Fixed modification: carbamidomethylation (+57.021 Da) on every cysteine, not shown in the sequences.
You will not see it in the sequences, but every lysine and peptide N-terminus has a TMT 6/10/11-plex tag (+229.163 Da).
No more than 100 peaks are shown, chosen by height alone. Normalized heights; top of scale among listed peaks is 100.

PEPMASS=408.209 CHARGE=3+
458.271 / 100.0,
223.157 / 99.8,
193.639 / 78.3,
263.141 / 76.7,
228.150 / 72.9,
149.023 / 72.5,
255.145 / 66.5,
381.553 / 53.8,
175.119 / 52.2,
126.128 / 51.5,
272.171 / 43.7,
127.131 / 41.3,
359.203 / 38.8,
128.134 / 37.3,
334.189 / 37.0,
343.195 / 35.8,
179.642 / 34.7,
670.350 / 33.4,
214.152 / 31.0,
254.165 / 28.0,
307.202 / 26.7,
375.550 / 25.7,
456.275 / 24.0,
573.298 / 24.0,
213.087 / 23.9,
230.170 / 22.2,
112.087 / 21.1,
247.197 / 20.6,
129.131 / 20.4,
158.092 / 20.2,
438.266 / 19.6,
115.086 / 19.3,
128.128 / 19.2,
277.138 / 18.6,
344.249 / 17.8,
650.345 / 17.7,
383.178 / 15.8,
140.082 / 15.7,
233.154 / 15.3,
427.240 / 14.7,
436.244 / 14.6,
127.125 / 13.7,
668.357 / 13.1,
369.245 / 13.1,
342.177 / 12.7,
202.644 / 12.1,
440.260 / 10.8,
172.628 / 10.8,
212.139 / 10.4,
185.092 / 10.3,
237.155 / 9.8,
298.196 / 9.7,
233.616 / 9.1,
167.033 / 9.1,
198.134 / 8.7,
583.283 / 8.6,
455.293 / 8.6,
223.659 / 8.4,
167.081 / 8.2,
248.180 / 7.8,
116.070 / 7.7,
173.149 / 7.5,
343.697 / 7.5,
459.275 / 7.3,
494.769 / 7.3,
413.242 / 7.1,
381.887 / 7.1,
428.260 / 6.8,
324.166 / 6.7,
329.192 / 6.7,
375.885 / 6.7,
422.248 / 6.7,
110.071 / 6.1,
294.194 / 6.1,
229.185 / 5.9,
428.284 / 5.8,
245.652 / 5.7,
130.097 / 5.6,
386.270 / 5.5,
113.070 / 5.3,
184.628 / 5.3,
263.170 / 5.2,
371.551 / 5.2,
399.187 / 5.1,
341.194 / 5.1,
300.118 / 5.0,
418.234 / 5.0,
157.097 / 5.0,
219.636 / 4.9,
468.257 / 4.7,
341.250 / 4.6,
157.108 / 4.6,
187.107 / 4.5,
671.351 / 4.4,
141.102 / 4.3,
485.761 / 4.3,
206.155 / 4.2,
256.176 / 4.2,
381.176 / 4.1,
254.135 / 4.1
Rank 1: RS(ph)PDVSPR
Conf.: confident, 99%
Lower-ranked matches: n/a
PTMs: phosphorylation on S2 | Molecular formula: C45[13C]4H85N15[15N]O18P | Intensity explained: 49% | Cleavages seen: 7 of 7 | Protein match: Isoform 2 of Solute carrier family 35 member F3 (SLC35F3, Q8IY50-2) | Location: 22-29 | Species: Homo sapiens | Order taken from the database: none
Peaks accounted for: 458.271 y4; 193.639 b1^2; 228.150 b2-H3PO4^2; 255.145 y2-NH3; 175.119 y1; 126.128 reporter ion; 272.171 y2; 127.131 reporter ion; 359.203 y3; 128.134 reporter ion; 334.189 b4-H3PO4^2; 670.350 y6; 375.550 p-H3PO4^3; 573.298 y5; 230.170 cleaved tag; 112.087 Imm-R-NH3; 129.131 reporter ion; 158.092 y1-NH3; 128.128 reporter ion; 277.138 b2^2; 383.178 b4^2; 427.240 b6-H3PO4^2; 127.125 reporter ion; 342.177 y3-NH3; 440.260 y4-H2O; 455.293 b2-H3PO4; 459.275 y4+i; 375.885 p-H3PO4^3+i; 386.270 b1; 399.187 internal PDVS; 341.194 y3-H2O; 157.108 y1-H2O; 671.351 y6+i

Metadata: Species: Homo sapiens. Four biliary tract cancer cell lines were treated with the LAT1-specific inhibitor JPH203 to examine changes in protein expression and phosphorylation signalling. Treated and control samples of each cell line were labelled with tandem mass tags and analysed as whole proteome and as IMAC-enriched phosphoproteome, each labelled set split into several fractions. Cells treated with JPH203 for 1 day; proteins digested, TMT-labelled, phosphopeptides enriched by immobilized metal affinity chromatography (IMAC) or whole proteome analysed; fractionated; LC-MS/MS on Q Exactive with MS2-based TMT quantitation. The peptides come from proteins digested with trypsin. What were the spectra measured on? Q Exactive.